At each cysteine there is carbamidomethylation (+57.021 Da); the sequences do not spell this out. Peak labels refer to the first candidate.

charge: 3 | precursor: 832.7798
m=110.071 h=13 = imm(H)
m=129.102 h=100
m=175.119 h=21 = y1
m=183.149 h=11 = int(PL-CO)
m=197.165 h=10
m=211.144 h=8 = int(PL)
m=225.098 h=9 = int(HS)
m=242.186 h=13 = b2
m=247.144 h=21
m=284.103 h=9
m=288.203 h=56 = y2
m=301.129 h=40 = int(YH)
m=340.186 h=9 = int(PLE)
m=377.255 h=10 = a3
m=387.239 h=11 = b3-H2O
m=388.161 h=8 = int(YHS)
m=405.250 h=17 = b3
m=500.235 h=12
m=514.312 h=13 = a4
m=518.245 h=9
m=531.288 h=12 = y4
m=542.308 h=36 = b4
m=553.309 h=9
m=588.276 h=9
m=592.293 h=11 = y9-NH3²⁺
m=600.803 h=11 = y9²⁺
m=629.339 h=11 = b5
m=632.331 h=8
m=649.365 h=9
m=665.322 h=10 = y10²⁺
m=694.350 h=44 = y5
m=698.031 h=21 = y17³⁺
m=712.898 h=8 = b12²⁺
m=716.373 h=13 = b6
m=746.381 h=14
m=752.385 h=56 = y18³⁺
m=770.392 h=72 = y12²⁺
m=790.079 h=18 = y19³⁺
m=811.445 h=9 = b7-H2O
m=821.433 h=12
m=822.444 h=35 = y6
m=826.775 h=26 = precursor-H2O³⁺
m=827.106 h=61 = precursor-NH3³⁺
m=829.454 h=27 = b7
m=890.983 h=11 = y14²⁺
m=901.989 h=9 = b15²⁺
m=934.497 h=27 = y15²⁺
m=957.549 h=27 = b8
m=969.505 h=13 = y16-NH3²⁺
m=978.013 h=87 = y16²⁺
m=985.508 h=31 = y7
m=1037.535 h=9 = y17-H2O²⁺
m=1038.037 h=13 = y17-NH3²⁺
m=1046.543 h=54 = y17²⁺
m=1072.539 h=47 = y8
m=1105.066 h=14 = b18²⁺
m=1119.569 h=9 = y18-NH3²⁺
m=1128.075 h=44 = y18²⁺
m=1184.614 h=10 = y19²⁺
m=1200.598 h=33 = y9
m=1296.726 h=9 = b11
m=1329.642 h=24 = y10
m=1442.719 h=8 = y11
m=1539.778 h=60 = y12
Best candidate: KIYHSSIKPLEQSYKYNELR (prob. 99%)
Calculated mass: 2495.3173 Da
Precursor mass error: +0.1 ppm
Intensity explained: 85%
Bonds covered: 18 of 19
Organism: Homo sapiens
Measured neutral mass: 2495.318 Da
Stretches of unproven order: N17-E18

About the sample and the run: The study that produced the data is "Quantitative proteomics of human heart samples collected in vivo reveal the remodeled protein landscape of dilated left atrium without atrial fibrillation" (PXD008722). The sample was obtained from Homo sapiens. Sample details: material: right atrium biopsy; clinical group: mitral valve regurgitation; fraction: 4. The protein sample was treated with trypsin for digestion. Mass spectrometer: Q Exactive. Fragmentation method: HCD.